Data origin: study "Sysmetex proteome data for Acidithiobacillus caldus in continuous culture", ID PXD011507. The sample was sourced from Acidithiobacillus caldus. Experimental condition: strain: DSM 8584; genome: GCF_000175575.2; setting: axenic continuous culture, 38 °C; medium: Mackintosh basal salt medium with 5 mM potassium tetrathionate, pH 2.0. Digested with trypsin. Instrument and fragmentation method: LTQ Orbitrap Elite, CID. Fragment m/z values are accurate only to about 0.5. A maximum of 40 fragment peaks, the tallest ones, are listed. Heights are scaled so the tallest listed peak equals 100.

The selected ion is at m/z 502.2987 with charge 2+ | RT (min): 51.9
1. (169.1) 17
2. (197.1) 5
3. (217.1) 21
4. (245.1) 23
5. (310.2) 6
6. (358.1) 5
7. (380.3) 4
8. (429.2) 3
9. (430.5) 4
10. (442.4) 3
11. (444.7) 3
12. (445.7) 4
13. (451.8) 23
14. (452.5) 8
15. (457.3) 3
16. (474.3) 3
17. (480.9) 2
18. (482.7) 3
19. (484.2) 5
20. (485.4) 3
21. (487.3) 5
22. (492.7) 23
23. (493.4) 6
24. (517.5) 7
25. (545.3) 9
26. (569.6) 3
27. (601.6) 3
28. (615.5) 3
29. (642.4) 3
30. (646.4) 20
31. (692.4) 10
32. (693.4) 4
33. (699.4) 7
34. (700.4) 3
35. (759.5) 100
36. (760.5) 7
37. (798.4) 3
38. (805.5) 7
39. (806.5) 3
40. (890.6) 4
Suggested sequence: LMLESGLLK
Estimated confidence: high
Mods: none; Chemical formula: C45H82N10O13S; Theoretical neutral mass: 1002.5784 Da; Precursor mass error: +4.5 ppm; Bonds covered: 5 of 8; Protein: Preprotein translocase subunit SecA (BAE30_07450, A0A1E7YVY4); Species: Acidithiobacillus caldus; Order taken from the database: G6-K9
Ions assigned:
1. (169.1) 17 = ?
2. (197.1) 5 = ?
3. (217.1) 21 = a(2)
4. (245.1) 23 = b(2)
5. (310.2) 6 = ?
6. (358.1) 5 = b(3)
7. (380.3) 4 = y(7)^2+
8. (429.2) 3 = ?
9. (430.5) 4 = y(4)
10. (442.4) 3 = ?
11. (444.7) 3 = ?
12. (445.7) 4 = ?
13. (451.8) 23 = ?
14. (452.5) 8 = ?
15. (457.3) 3 = ?
16. (474.3) 3 = ?
17. (480.9) 2 = ?
18. (482.7) 3 = ?
19. (484.2) 5 = ?
20. (485.4) 3 = ?
21. (487.3) 5 = b(4)
22. (492.7) 23 = ?
23. (493.4) 6 = precursor-H2O^2+
24. (517.5) 7 = y(5)
25. (545.3) 9 = ?
26. (569.6) 3 = ?
27. (601.6) 3 = ?
28. (615.5) 3 = ?
29. (642.4) 3 = ?
30. (646.4) 20 = y(6)
31. (692.4) 10 = ?
32. (693.4) 4 = ?
33. (699.4) 7 = ?
34. (700.4) 3 = ?
35. (759.5) 100 = y(7)
36. (760.5) 7 = y(7) isotope
37. (798.4) 3 = ?
38. (805.5) 7 = ?
39. (806.5) 3 = ?
40. (890.6) 4 = y(8)